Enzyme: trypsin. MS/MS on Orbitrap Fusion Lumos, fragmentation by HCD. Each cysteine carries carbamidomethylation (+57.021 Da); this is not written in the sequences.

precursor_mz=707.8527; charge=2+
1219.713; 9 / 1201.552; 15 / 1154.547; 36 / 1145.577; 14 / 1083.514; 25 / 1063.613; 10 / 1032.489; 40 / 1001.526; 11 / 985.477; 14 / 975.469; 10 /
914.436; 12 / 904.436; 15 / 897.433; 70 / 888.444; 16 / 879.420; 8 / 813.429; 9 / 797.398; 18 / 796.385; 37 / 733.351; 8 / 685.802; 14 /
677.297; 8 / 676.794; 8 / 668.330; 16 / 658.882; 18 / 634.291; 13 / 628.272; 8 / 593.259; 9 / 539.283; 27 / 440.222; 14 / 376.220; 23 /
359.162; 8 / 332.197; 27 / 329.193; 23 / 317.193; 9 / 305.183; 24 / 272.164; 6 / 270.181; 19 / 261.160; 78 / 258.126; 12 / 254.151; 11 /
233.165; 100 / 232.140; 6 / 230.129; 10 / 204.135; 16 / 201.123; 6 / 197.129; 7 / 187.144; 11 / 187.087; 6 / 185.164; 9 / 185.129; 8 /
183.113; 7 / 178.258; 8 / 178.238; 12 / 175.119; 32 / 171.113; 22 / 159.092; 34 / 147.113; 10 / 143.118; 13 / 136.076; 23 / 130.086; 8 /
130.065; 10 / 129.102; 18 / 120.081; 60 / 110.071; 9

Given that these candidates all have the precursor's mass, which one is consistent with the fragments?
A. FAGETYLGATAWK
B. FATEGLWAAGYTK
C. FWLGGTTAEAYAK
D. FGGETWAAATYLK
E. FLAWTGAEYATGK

E
Count of matched b and y ions: 1 for A, 3 for B, 1 for C, 1 for D and 12 for E.

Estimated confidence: 0.99
Assignments: 120.081 [imm(F)]; 129.102 [y1-H2O]; 130.086 [y1-NH3]; 136.076 [imm(Y)]; 147.113 [y1]; 159.092 [imm(W)]; 185.129 [int(LA)]; 204.135 [y2]; 230.129 [int(AW-CO)]; 233.165 [a2]; 258.126 [int(AW)]; 261.160 [b2]; 305.183 [y3]; 332.197 [b3]; 376.220 [y4]; 539.283 [y5]; 668.330 [y6]; 796.385 [y8]; 879.420 [y9-H2O]; 897.433 [y9]; 1083.514 [y10]; 1154.547 [y11]